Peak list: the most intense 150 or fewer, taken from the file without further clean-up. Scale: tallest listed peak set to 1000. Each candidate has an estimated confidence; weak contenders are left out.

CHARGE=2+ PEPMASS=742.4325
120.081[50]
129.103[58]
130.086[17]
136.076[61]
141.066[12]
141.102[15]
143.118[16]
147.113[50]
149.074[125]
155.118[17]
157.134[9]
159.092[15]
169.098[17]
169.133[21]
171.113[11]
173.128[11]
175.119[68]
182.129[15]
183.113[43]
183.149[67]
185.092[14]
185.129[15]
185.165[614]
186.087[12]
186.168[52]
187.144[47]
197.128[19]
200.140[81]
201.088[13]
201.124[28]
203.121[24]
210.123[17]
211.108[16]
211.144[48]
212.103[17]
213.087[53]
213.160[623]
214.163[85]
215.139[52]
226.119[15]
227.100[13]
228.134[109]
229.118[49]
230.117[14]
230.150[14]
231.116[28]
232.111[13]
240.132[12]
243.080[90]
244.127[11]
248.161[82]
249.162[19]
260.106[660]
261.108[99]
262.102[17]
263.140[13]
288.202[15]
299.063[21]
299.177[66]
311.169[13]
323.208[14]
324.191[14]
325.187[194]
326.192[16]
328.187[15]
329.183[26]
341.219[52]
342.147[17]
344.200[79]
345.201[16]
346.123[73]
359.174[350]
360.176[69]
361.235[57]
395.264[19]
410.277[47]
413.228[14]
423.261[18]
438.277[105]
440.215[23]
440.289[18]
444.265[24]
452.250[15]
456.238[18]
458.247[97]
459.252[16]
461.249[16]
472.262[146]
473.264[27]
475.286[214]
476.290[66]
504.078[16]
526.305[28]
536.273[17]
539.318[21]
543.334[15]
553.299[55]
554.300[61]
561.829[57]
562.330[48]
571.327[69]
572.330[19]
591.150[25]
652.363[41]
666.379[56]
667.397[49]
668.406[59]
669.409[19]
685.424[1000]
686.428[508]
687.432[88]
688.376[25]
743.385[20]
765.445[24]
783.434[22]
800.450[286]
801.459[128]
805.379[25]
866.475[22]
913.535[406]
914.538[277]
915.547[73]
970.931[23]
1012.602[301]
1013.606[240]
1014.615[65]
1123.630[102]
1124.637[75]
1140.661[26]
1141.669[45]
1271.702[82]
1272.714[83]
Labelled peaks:
ion	m/z
y1 +K	147.113
y2 +T	248.161
y4 +NL	475.286
y6 +PI	685.424
y7 +D	800.450
y8 +L	913.535
y9 +V	1012.602
y10 +Q	1140.661
y11 +M	1271.702
b2 +IV	213.160
b3 +M	344.200
b4 +Q	472.262
b5 +V	571.327
y1-H2O	129.103
y1-NH3	130.086
y2-H2O	230.150
y10-H2O++	561.829
b5-NH3	554.300
a2	185.165
a4	444.265
a5	543.334
int. PI-CO	183.149
int. DP-CO	185.092
int. LT-CO	187.144
int. LT-H2O	197.128
int. QV-CO	200.140
int. LD-CO	201.124
int. VM-CO	203.121
int. PI	211.144
int. DP	213.087
int. LT	215.139
int. QV	228.134
int. LD	229.118
int. VM	231.116
int. MQ-CO	232.111
int. MQ	260.106
int. NLT-H2O	311.169
int. PIN	325.187
int. VLD	328.187
int. NLT	329.183
int. QVL	341.219
int. VMQ	359.174
int. PINL	438.277
int. DPIN	440.215
int. QVLD	456.238
int. VMQV	458.247
int. PINLT	539.318
a2 13C	186.168
b2 13C	214.163
y2 13C	249.162
int. MQ 13C	261.108
int. PIN 13C	326.192
b3 13C	345.201
int. VMQ 13C	360.176
int. VMQV 13C	459.252
b4 13C	473.264
y4 13C	476.290
y10-H2O++ 13C	562.330
b5 13C	572.330
y6 13C	686.428
y6 13C2	687.432
y7 13C	801.459
y8 13C	914.538
y8 13C2	915.547
y9 13C	1013.606
y9 13C2	1014.615
y11 13C	1272.714
Candidate peptides:
- IVMQVLDPINLTK (99%)
Mods: none
Molecular formula: C67H118N16O19S
Calculated monoisotopic mass: 1482.8480 Da
Mass error: +1.7 ppm
Share of listed intensity explained: 81%
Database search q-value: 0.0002
Neutral mass: 1482.850 Da
Order not shown by the fragments: I1-V2, P8-I9, N10-L11

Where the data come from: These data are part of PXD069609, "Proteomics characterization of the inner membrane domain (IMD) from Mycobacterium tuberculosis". Sample species: Mycobacterium tuberculosis TBR27. Membrane domains of Mycobacterium tuberculosis were separated by sucrose density gradient into the inner membrane domain (IMD) and the conventional plasma membrane-cell wall fraction (PM-CW). Proteomes were compared in biological triplicates. A separate IP experiment used PyrD-HA to purify IMD vesicles, with wild-type as negative control. Sample conditions: material: inner membrane domain fraction; medium: Middlebrook 7H9 with OADC. Proteolytic enzyme: trypsin. The instrument used was Q Exactive.